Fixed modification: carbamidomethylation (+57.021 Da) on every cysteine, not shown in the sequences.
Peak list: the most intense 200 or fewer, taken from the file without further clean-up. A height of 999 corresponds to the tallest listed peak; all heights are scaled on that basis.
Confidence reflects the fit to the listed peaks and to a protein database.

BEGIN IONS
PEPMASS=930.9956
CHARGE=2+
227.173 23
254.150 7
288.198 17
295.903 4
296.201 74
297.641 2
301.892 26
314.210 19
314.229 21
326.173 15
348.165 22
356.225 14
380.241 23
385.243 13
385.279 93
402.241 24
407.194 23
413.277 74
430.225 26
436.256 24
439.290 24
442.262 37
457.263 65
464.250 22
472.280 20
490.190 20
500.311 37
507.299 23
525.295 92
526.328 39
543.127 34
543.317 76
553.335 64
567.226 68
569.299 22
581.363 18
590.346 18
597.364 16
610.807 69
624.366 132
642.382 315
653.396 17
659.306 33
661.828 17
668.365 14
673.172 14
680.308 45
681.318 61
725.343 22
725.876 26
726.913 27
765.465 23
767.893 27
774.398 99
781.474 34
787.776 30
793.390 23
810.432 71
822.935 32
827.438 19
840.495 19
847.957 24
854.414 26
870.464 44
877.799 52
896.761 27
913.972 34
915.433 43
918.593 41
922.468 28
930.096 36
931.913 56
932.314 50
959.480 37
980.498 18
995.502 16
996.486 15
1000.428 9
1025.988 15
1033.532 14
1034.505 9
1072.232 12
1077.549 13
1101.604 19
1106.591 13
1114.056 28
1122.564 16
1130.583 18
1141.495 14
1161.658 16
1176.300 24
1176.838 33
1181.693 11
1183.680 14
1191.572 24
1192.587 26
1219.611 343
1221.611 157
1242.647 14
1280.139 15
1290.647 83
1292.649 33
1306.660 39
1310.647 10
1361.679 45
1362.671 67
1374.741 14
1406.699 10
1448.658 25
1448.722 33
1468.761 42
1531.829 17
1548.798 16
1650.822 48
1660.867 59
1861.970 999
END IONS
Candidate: VTLVSAAPEK(+72.02)LICEMK (prob. 0.90)
Modifications: lactylation on K10; Formula: C81H141N19O26S2; Monoisotopic mass: 1859.9737 Da; Share of listed intensity explained: 33%; Observed mass: 1859.977 Da
Peak annotations:
mz,ion
296.201,b3-H2O
314.210,b3
385.279,a4
407.194,y3
413.277,b4
500.311,b5
553.335,b6-H2O
567.226,y4
624.366,b7-H2O
642.382,b7
680.308,y5
774.398,y13^2
793.390,y6
922.468,prec-NH3^2
1122.564,y8
1181.693,b11
1219.611,y9
1290.647,y10
1361.679,y11
1362.671,y11+i
1448.722,y12
1660.867,y14

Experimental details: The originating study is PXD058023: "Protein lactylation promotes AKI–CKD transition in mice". Organism: Mus musculus. The sample: material: kidney. Digested with trypsin. Instrument for these spectra: timsTOF Pro. Processing: isotope clusters collapsed and converted to charge 1; other peaks left as measured.